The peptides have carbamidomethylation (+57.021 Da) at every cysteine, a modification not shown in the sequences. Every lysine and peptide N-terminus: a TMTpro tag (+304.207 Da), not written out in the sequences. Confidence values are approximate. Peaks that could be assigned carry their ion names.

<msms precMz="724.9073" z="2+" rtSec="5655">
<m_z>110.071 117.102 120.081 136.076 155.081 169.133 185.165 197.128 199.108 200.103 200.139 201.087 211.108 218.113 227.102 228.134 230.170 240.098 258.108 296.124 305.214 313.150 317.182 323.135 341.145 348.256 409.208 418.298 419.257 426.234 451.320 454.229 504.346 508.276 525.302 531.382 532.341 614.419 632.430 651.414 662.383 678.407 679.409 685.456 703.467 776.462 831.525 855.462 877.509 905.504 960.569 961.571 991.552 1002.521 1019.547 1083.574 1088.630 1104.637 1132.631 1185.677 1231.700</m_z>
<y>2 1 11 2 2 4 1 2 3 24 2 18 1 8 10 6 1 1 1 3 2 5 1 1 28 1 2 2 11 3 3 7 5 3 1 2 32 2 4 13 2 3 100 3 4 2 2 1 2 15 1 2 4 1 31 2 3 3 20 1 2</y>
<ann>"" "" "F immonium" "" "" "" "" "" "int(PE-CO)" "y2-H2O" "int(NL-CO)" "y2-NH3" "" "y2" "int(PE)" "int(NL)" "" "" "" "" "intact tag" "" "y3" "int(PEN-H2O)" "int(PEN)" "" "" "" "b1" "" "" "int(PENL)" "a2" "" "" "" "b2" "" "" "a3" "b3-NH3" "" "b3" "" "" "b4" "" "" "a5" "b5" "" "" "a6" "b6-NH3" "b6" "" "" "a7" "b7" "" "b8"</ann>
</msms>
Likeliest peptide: NLFPENLVQA (0.99)
Explained intensity: 83% | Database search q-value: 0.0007 | Observed mass: 1447.800 Da | Cleavage: one end was not made by the enzyme

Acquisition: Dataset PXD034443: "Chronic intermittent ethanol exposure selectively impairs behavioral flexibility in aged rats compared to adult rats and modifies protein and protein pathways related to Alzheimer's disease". Organism: Rattus norvegicus. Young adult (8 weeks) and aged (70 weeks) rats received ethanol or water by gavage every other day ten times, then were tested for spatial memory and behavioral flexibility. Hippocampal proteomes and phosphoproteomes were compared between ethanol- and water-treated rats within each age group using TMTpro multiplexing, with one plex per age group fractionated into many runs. Sample conditions: material: hippocampus; time: aged (70 weeks old at start); tmt mix: ethanol gavage and water gavage rats; fraction: 17. Digestion protease: trypsin. Analysis was carried out on Q Exactive HF.